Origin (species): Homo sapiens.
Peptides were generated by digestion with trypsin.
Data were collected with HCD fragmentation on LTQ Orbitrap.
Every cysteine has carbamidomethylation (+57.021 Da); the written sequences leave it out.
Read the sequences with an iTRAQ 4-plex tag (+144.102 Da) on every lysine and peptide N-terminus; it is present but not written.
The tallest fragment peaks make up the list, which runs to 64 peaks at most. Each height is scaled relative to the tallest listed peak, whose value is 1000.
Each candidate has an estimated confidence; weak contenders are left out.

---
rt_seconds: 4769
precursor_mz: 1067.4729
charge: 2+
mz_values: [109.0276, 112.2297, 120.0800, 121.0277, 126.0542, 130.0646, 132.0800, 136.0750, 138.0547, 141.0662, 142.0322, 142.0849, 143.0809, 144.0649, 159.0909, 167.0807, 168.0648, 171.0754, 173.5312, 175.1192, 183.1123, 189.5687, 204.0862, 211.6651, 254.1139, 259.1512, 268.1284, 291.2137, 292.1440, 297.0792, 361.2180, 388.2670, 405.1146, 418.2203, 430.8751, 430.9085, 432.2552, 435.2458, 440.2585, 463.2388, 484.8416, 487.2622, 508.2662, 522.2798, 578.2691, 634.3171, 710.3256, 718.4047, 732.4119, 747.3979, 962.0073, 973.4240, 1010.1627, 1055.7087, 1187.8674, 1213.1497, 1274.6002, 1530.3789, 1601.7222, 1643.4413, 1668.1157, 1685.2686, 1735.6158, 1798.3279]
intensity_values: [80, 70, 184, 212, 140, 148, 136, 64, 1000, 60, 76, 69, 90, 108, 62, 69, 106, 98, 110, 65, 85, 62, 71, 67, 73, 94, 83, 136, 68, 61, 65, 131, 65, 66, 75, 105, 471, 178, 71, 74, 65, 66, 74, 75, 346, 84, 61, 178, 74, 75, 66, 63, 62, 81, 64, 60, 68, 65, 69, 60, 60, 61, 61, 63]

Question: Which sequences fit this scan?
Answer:
#1 NGFDQCDYGWLSDASVR: 0.99

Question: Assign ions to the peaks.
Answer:
120.0800 immonium F
136.0750 immonium Y
159.0909 immonium W
175.1192 y1+
259.1512 b1+
361.2180 y3+
432.2552 y4+
435.2458 a3+
463.2388 b3+
578.2691 b4+
634.3171 y6+
747.3979 y7+

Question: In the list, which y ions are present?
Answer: y1, y3, y4, y6 and y7.